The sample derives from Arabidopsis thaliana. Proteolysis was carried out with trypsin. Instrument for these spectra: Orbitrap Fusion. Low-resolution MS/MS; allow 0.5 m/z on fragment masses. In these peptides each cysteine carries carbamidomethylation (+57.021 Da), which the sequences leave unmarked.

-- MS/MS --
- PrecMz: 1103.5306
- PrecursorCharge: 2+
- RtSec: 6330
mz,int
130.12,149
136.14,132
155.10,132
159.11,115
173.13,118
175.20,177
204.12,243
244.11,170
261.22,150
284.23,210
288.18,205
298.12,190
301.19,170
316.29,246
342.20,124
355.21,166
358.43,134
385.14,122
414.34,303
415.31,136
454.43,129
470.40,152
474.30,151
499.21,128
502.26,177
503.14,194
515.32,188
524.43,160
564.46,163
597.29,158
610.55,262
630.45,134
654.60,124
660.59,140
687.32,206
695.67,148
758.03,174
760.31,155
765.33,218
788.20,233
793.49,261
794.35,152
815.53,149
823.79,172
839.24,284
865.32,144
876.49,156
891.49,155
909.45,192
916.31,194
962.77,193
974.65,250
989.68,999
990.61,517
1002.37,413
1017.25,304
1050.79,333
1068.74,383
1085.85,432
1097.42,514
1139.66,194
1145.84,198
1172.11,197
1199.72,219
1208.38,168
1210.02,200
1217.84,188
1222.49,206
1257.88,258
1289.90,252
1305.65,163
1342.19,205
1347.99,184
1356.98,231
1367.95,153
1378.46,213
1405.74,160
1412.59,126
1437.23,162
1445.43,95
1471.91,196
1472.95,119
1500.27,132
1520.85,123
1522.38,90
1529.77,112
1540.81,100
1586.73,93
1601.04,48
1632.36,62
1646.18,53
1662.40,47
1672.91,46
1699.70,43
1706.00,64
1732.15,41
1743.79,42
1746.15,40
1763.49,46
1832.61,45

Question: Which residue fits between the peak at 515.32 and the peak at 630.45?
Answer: Measured gap 115.13 versus residue mass 115.03: a match to aspartate (D).

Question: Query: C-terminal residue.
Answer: K, lysine.

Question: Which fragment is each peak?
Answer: y1-17 = 130.12, Imm-Y = 136.14, Imm-W = 159.11, a1 = 175.20, y2 = 204.12, a2 = 288.18, b2-18 = 298.12, b2 = 316.29, y4 = 414.34, a3 = 474.30, b3 = 502.26, y5 = 515.32, y6 = 630.45, b5 = 687.32, y7 = 793.49, y7 iso1 = 794.35, b8 = 916.31, y9 = 989.68, y9 iso1 = 990.61, y19^2+ = 1002.37, b11-18 = 1199.72, y13 = 1347.99

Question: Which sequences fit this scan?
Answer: [Acetyl]-CIWGQGDGSTIPVYDTPIGK
Conf.: 90%